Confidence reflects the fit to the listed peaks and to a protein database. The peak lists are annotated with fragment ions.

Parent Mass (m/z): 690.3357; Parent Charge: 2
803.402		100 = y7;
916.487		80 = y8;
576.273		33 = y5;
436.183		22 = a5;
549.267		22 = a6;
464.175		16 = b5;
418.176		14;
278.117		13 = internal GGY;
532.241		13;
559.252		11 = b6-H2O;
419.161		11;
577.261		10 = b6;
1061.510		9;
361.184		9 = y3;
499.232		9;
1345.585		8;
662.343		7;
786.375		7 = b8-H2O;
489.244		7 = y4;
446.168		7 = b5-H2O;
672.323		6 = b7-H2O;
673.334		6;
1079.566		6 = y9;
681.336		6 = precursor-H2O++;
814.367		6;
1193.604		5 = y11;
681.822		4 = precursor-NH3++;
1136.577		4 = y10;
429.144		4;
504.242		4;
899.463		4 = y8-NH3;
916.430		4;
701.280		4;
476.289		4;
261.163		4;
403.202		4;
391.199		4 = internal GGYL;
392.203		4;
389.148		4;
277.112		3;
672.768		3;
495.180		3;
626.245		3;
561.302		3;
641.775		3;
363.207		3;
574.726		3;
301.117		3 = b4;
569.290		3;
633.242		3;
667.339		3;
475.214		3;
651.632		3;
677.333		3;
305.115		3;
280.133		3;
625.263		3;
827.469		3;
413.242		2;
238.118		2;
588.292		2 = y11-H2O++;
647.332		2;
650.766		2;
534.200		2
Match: GEGGYLINSQGER
Match probability: 99%
Monoisotopic mass: 1378.6477 Da
Error: +6.6 ppm
Share of listed intensity explained: 68%
Backbone bonds with an ion: 8 of 12
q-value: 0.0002
Measured neutral mass: 1378.657 Da

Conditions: Cleaved with trypsin. Acquired on timsTOF Pro.